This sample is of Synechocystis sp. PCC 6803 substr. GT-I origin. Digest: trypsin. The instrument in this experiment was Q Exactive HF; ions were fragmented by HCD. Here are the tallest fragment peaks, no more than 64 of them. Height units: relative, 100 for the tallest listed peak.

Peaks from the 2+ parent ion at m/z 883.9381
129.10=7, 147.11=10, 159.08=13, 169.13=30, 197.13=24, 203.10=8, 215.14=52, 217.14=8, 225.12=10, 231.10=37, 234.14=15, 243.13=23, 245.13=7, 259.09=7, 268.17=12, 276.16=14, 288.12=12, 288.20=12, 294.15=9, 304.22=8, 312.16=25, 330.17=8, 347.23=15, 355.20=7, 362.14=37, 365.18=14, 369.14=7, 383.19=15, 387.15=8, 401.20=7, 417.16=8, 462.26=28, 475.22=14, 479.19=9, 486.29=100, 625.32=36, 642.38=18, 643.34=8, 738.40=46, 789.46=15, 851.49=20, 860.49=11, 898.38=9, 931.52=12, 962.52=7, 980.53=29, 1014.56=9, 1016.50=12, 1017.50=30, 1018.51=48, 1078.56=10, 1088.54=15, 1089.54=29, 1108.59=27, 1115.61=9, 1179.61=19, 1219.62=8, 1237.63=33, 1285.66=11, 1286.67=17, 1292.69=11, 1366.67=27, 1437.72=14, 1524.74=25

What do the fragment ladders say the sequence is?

The precursor sits at m/z 883.9381 with charge 2+, so the neutral mass is 1765.862 Da.

Beginning at water plus a proton (19.018), read the y ions from the C-terminus:
y1 147.11: +128.09 = K
y2 234.14: +87.03 = S
y3 347.23: +113.09 = L/I
y4 462.26: +115.03 = D
y5 625.32: +163.06 = Y
y6 738.40: +113.08 = L/I
y7 851.49: +113.09 = L/I
y8 980.53: +129.04 = E
y9 1108.59: +128.06 = Q
y10 1237.63: +129.04 = E
y11 1366.67: +129.04 = E
y12 1437.72: +71.05 = A
y13 1524.74: +87.02 = S
Intact peptide (MH+) less the final y ion: 242.13 = possibly E + L/I, or K + N

From the N-terminus, the b series, with one proton (1.007) as its origin:
b2 243.13: +242.12 = possibly E + L/I, or K + N
b3 330.17: +87.04 = S
b4 401.20: +71.03 = A

That gives [gap 242.12]SAEEQELLYDLSK; these steps do not settle the rest. L = Leu or Ile.

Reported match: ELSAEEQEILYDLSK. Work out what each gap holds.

EL weighs 242.127, for the gap of 242.12.
The whole peptide comes to 1765.862 Da, against 1765.862 measured.

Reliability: secure, 99%
Peak identities: {"y1-H2O": 129.10, "y1": 147.11, "int(SA)": 159.08, "a2": 215.14, "b2-H2O": 225.12, "int(EE-CO)": 231.10, "y2": 234.14, "b2": 243.13, "int(EE)": 259.09, "int(SAE)": 288.12, "b3-H2O": 312.16, "b3": 330.17, "y3": 347.23, "int(EEQ-H2O)": 369.14, "b4-H2O": 383.19, "int(EEQ)": 387.15, "b4": 401.20, "int(SAEE)": 417.16, "y4": 462.26, "y5": 625.32, "y6": 738.40, "y7": 851.49, "b8-H2O": 898.38, "y8-H2O": 962.52, "y8": 980.53, "y9": 1108.59, "y10-H2O": 1219.62, "y10": 1237.63, "y11": 1366.67, "y12": 1437.72, "y13": 1524.74}